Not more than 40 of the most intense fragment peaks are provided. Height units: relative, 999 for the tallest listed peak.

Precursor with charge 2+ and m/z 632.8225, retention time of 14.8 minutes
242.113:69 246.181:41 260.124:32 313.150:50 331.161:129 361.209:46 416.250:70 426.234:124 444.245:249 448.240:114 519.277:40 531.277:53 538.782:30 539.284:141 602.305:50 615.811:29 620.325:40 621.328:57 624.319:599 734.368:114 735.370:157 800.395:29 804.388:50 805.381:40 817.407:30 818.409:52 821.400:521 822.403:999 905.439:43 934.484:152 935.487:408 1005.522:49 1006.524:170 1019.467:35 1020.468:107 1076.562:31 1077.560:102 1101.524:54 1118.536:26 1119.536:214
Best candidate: TSAAISNTASDVK
Confidence: 99%
Competing matches: none found
Modified residues: none; Molecular formula: C51H89N15O22; Intensity explained: 38%; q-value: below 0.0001; Neutral mass: 1263.630 Da; Order not fixed by the main ion series: T1-S2
Fragment annotation:
242.113 69 b3-H2O
246.181 41 y2
260.124 32 b3
313.150 50 b4-H2O
331.161 129 b4
361.209 46 y3
416.250 70 a5
426.234 124 b5-H2O
444.245 249 b5
448.240 114 y4
519.277 40 y5
531.277 53 b6
538.782 30 y11^2
539.284 141 ?
602.305 50 ?
615.811 29 ?
620.325 40 y6
621.328 57 ?
624.319 599 ?
734.368 114 y7
735.370 157 ?
800.395 29 ?
804.388 50 ?
805.381 40 ?
817.407 30 b9
818.409 52 ?
821.400 521 y8
822.403 999 ?
905.439 43 ?
934.484 152 y9
935.487 408 ?
1005.522 49 y10
1006.524 170 ?
1019.467 35 b11
1020.468 107 ?
1076.562 31 y11
1077.560 102 ?
1101.524 54 ?
1118.536 26 b12
1119.536 214 ?

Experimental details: Organism of origin: Staphylococcus aureus. Recorded for this sample: strain: USA300 JE2; material: cells; medium: tryptic soy agar with 100 mM MgCl2; time: 24 h growth; extract: streptavidin enrichment of probe-labelled proteins. Protease for the digest: trypsin. Acquisition details: instrument LTQ Orbitrap, fragmentation CID.